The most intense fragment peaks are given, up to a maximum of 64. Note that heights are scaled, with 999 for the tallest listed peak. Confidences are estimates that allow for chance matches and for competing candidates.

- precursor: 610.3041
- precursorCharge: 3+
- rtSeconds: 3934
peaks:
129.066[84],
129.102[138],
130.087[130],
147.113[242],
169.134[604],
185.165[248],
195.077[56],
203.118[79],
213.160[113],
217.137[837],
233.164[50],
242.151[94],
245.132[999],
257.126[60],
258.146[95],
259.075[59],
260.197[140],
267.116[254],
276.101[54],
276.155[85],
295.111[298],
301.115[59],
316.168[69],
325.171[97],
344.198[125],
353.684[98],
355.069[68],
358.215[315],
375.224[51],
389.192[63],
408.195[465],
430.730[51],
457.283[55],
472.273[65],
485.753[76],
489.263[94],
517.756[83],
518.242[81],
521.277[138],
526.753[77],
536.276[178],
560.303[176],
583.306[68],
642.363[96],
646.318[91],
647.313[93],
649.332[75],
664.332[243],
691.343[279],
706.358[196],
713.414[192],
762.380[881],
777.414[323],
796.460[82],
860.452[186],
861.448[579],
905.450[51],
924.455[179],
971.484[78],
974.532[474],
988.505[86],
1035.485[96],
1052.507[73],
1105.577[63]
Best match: MLHLQGPQM[Oxidation]LQM[Oxidation]LEK - strong, 90%
Modified residues: oxidation on M9 and oxidation on M12
Molecular formula: C78H133N21O23S3
Calculated monoisotopic mass: 1827.9045 Da
Precursor error: -7.7 ppm
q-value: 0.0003
Measured neutral mass: 1827.890 Da
Fragment ions: 245.132 -> b2; 217.137 -> a2; 777.414 -> b7; 664.332 -> y5; 147.113 -> y1; 860.452 -> y7-CH4SO; 924.455 -> y7; 536.276 -> y4; 129.102 -> y1-H2O; 130.087 -> y1-NH3; 1035.485 -> b9-NH3; 258.146 -> y2-H2O; 647.313 -> y5-NH3; 646.318 -> y5-H2O; 988.505 -> b9-CH4SO; 276.155 -> y2; 517.756 -> b9-H2O²⁺; 518.242 -> b9-NH3²⁺; 526.753 -> b9²⁺; 1052.507 -> b9; 583.306 -> b10²⁺; 472.273 -> y4-CH4SO; 905.450 -> b8

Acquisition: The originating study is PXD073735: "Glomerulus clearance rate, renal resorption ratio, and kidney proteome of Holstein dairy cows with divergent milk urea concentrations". Organism of origin: Bos taurus. Experimental condition: strain: German Holstein; material: kidney cortex and medulla; medium: total mixed ration, 15% crude protein. Proteins were proteolysed with trypsin. The data come from Q Exactive HF.